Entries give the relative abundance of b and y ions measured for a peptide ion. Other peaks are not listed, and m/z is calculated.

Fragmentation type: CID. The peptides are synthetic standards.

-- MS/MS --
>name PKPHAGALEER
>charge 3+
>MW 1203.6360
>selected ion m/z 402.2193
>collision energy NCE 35
175.1190,8.2 <y1>
217.1057,2.7 <y3++>
226.1550,17.8 <b2>
230.6370,11.0 <b4++>
266.1555,19.2 <b5++>
273.6477,4.1 <y4++>
294.6663,9.6 <b6++>
304.1616,31.5 <y2>
309.1663,4.1 <y5++>
323.2078,6.8 <b3>
330.1848,13.7 <b7++>
373.1956,19.2 <y7++>
386.7269,30.1 <b8++>
433.2041,19.2 <y3>
441.7250,21.9 <y8++>
451.2481,37.0 <b9++>
460.2667,12.3 <b4>
490.2514,100.0 <y9++>
515.7695,9.6 <b10++>
531.3038,2.7 <b5>
546.2882,24.7 <y4>
554.2989,21.9 <y10++>
617.3253,9.6 <y5>
659.3624,1.4 <b7>
674.3468,21.9 <y6>
745.3839,13.7 <y7>

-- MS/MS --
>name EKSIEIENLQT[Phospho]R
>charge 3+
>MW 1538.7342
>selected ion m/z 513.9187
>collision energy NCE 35
173.0921,9.0 <b3++>
175.1190,14.0 <y1>
242.5994,10.0 <y3++>
258.1448,11.0 <b2>
294.1554,3.0 <b5++>
299.1414,15.0 <y4++>
345.1768,3.0 <b3>
350.6974,7.0 <b6++>
356.1330,57.0 <y2>
415.2187,73.0 <b7++>
420.6842,59.0 <y6++>
458.2609,12.0 <b4>
472.2402,24.0 <b8++>
477.2262,45.0 <y7++>
484.1915,100.0 <y3>
528.7822,14.0 <b9++>
541.7476,10.0 <y8++>
587.3035,14.0 <b5>
592.8115,9.0 <b10++>
597.2756,26.0 <y4>
598.2896,16.0 <y9++>
641.8056,6.0 <y10++>
683.3185,16.0 <b11++>
700.3876,11.0 <b6>
705.8530,4.0 <y11++>
711.3185,60.0 <y5>
829.4302,21.0 <b7>
840.3611,9.0 <y6>
943.4731,9.0 <b8>
1056.5571,2.0 <b9>

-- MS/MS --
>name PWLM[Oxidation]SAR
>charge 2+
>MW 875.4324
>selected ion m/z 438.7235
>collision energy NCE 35
175.1190,2.0 <y1>
246.1561,1.0 <y2>
284.1393,52.0 <b2>
333.1881,7.0 <y3>
390.1971,8.0 <y6++>
397.2234,10.0 <b3>
480.2235,20.0 <y4>
544.2588,4.0 <b4>
593.3076,100.0 <y5>
702.3279,1.0 <b6>
779.3868,22.0 <y6>

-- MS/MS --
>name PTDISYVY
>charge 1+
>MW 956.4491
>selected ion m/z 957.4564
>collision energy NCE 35
314.1347,28.0 <b3>
427.2187,27.0 <b4>
514.2507,14.0 <b5>
531.2449,1.0 <y4>
644.3290,2.0 <y5>
677.3141,44.0 <b6>
776.3825,100.0 <b7>

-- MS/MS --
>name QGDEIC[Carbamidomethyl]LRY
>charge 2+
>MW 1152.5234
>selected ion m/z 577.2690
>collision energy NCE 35
182.0812,12.0 <y1>
186.0873,3.0 <b2>
301.1143,4.0 <b3>
338.1823,44.0 <y2>
362.6942,1.0 <y5++>
427.2155,1.0 <y6++>
430.1569,25.0 <b4>
451.2664,30.0 <y3>
484.7289,1.0 <y7++>
486.7320,67.0 <b8++>
513.2397,2.0 <y8++>
543.2409,13.0 <b5>
611.2970,100.0 <y4>
703.2715,3.0 <b6>
724.3810,25.0 <y5>
816.3557,4.0 <b7>
853.4236,9.0 <y6>
968.4506,4.0 <y7>
972.4567,11.0 <b8>
1025.4720,3.0 <y8>

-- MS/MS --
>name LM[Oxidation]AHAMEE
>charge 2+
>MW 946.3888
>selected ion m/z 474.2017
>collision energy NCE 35
148.0604,25.0 <y1>
261.1267,13.0 <b2>
277.1030,14.0 <y2>
332.1638,4.0 <b3>
336.1538,6.0 <b6++>
344.1420,2.0 <y6++>
400.6751,59.0 <b7++>
408.1435,11.0 <y3>
417.6597,3.0 <y7++>
469.2228,1.0 <b4>
540.2599,16.0 <b5>
616.2396,4.0 <y5>
671.3004,71.0 <b6>
687.2767,34.0 <y6>
800.3430,100.0 <b7>
834.3121,6.0 <y7>

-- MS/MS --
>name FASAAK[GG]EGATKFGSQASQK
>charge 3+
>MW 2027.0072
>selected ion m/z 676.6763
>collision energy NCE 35
219.1128,5.0 <b2>
275.1714,1.0 <y2>
306.1448,3.0 <b3>
353.1799,2.0 <y7++>
362.2034,2.0 <y3>
426.7141,2.0 <y8++>
433.2405,2.0 <y4>
448.2191,2.0 <b5>
474.2327,1.0 <b9++>
490.7616,2.0 <y9++>
541.2855,7.0 <y10++>
561.2991,5.0 <y5>
576.8040,4.0 <y11++>
588.8040,6.0 <b11++>
605.3148,16.0 <y12++>
648.3311,10.0 <y6>
662.3382,16.0 <b12++>
669.8361,6.0 <y13++>
690.3569,3.0 <b6>
690.8489,3.0 <b13++>
705.3526,12.0 <y7>
734.3650,3.0 <b14++>
790.9050,34.0 <y14++>
798.3943,2.0 <b15++>
819.3995,5.0 <b7>
826.4235,40.0 <y15++>
833.9128,4.0 <b16++>
852.4210,16.0 <y8>
861.9421,33.0 <y16++>
876.4210,1.0 <b8>
877.4288,2.0 <b17++>
905.4581,100.0 <y17++>
940.9767,16.0 <y18++>
947.4581,4.0 <b9>
1048.5059,2.0 <b10>

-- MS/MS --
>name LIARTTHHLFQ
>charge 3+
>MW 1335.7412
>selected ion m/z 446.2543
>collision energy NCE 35
147.0764,14.0 <y1>
227.1754,8.0 <b2>
294.1448,12.0 <y2>
298.2125,6.0 <b3>
341.1770,2.0 <y5++>
391.7008,2.0 <y6++>
397.2376,5.0 <b7++>
407.2289,2.0 <y3>
465.7670,24.0 <b8++>
520.2752,3.0 <y8++>
522.3091,37.0 <b9++>
544.2878,2.0 <y4>
555.3613,94.0 <b5>
595.8433,100.0 <b10++>
612.3358,28.0 <y10++>
681.3467,1.0 <y5>
793.4679,3.0 <b7>

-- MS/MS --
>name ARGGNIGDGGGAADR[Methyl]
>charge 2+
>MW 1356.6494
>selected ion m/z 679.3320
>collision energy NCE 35
228.1455,2.0 <b2>
342.1884,1.0 <b4>
446.2358,1.0 <y4>
456.2314,3.0 <b5>
492.2363,1.0 <b12++>
503.2572,2.0 <y5>
560.2787,2.0 <y6>
565.7629,1.0 <y13++>
569.3154,5.0 <b6>
585.2683,2.0 <b14++>
617.3002,100.0 <y7>
626.3369,3.0 <b7>
643.8134,3.0 <y14++>
732.3271,5.0 <y8>
741.3638,99.0 <b8>
789.3486,14.0 <y9>
798.3853,1.0 <b9>
855.4067,2.0 <b10>
902.4326,3.0 <y10>
912.4282,2.0 <b11>
983.4653,3.0 <b12>
1054.5024,5.0 <b13>
1073.4971,1.0 <y12>
1130.5184,7.0 <y13>
1169.5294,44.0 <b14>

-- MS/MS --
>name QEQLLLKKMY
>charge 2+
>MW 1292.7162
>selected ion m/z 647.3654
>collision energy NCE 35
313.1216,28.6 <y2>
441.2166,42.8 <y3>
518.8148,28.6 <y8++>
556.8284,100.0 <b9++>
569.3116,42.8 <y4>
612.3351,14.3 <b5>
682.3956,42.8 <y5>
725.4192,14.3 <b6>
795.4797,28.6 <y6>
981.6091,28.6 <b8>

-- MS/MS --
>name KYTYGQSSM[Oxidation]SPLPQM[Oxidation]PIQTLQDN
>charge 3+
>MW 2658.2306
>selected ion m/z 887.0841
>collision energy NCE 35
371.1819,1.1 <b6++>
376.1463,16.1 <y3>
393.2133,2.3 <b3>
414.6980,3.4 <b7++>
458.2140,4.6 <b8++>
489.2303,6.9 <y4>
531.7317,5.7 <b9++>
556.2766,9.2 <b4>
575.2477,2.3 <b10++>
590.2780,20.7 <y5>
613.2980,10.3 <b5>
680.3161,60.9 <b12++>
718.3366,24.1 <y6>
728.8425,5.7 <b13++>
741.3566,29.9 <b6>
792.8718,17.2 <b14++>
828.3887,13.8 <b7>
831.4207,34.5 <y7>
866.3895,100.0 <b15++>
914.9158,3.4 <b16++>
915.4207,9.2 <b8>
928.4734,36.8 <y8>
971.4579,47.1 <b17++>
1035.4872,48.3 <b18++>
1062.4561,13.8 <b9>
1075.5088,12.6 <y9>
1086.0110,25.3 <b19++>
1142.5531,73.6 <b20++>
1149.4882,11.5 <b10>
1203.5674,3.4 <y10>
1206.5823,86.2 <b21++>
1246.5409,2.3 <b11>
1264.0958,63.2 <b22++>
1300.6201,64.4 <y11>
1359.6249,20.7 <b12>
1413.7042,2.3 <y12>
1510.7570,2.3 <y13>
1597.7891,1.1 <y14>

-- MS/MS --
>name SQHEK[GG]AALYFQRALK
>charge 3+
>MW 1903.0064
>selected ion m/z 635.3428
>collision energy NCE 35
216.0979,3.3 <b2>
244.1712,2.2 <y4++>
260.1969,2.2 <y2>
331.2340,4.3 <y3>
353.1568,3.3 <b3>
362.6723,1.1 <b5++>
381.7347,6.5 <y6++>
398.1908,2.2 <b6++>
433.7094,5.4 <b7++>
463.2664,4.3 <y7++>
482.1994,3.3 <b4>
487.3351,4.3 <y4>
490.2514,7.6 <b8++>
519.8083,7.6 <y8++>
555.3269,8.7 <y9++>
571.7831,7.6 <b9++>
590.8455,6.5 <y10++>
615.3937,100.0 <y5>
709.3466,2.2 <b11++>
711.9144,7.6 <y11++>
724.3373,3.3 <b5>
762.4621,14.1 <y6>
776.4357,29.4 <y12++>
787.3972,3.3 <b12++>
795.3744,4.3 <b6>
822.9157,14.1 <b13++>
844.9652,42.4 <y13++>
866.4115,7.6 <b7>
879.4577,31.5 <b14++>
925.5254,13.0 <y7>
979.4955,3.3 <b8>
1038.6095,2.2 <y8>
1109.6466,1.1 <y9>
1142.5588,1.1 <b9>

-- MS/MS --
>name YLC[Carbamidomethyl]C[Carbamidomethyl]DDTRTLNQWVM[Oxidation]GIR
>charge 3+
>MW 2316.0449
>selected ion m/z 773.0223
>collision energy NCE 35
277.1547,4.0 <b2>
345.2245,3.0 <y3>
437.1853,6.0 <b3>
492.2599,6.0 <y4>
510.2582,2.0 <y8++>
542.7130,2.0 <b8++>
591.3283,11.0 <y5>
593.2368,7.0 <b9++>
597.2159,1.0 <b4>
649.7788,5.0 <b10++>
695.3746,4.0 <y11++>
706.8003,3.0 <b11++>
712.2429,3.0 <b5>
745.8984,26.0 <y12++>
777.4076,2.0 <y6>
803.4119,3.0 <y13++>
827.2698,5.0 <b6>
860.9254,13.0 <y14++>
863.8693,7.0 <b13++>
905.4662,6.0 <y7>
913.4034,3.0 <b14++>
940.9407,43.0 <y15++>
1019.5091,11.0 <y8>
1020.9561,100.0 <y16++>
1071.9739,6.0 <b17++>
1077.4980,4.0 <y17++>
1084.4187,1.0 <b8>
1185.4663,1.0 <b9>
1298.5504,3.0 <b10>

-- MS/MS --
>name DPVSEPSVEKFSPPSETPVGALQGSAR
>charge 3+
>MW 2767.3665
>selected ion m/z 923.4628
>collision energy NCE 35
312.1554,5.0 <b3>
390.2096,2.0 <y4>
399.1874,2.0 <b4>
478.2696,5.0 <y10++>
518.2681,3.0 <y5>
528.2300,8.0 <b5>
528.7935,6.0 <y11++>
631.3522,5.0 <y6>
651.8143,2.0 <b12++>
685.3572,2.0 <y14++>
700.3406,2.0 <b13++>
702.3893,4.0 <y7>
712.3148,1.0 <b7>
733.8835,56.0 <y15++>
759.4108,13.0 <y8>
777.3995,5.0 <y16++>
792.3831,3.0 <b15++>
811.3832,4.0 <b8>
850.9338,1.0 <y17++>
856.9043,13.0 <b16++>
858.4792,5.0 <y9>
907.4282,35.0 <b17++>
914.9813,5.0 <y18++>
940.4258,2.0 <b9>
955.5320,38.0 <y10>
979.5025,7.0 <y19++>
1005.4888,8.0 <b19++>
1029.0367,2.0 <y20++>
1033.9995,2.0 <b20++>
1056.5796,10.0 <y11>
1068.5208,1.0 <b10>
1069.5181,4.0 <b21++>
1072.5527,3.0 <y21++>
1121.0791,100.0 <y22++>
1126.0601,1.0 <b22++>
1185.6222,15.0 <y12>
1190.0894,6.0 <b23++>
1215.5892,3.0 <b11>
1229.1165,36.0 <y24++>
1272.6543,2.0 <y13>
1278.6506,4.0 <y25++>
1297.6346,2.0 <b26++>
1302.6212,36.0 <b12>
1369.7070,5.0 <y14>
1466.7598,4.0 <y15>
1813.8490,4.0 <b17>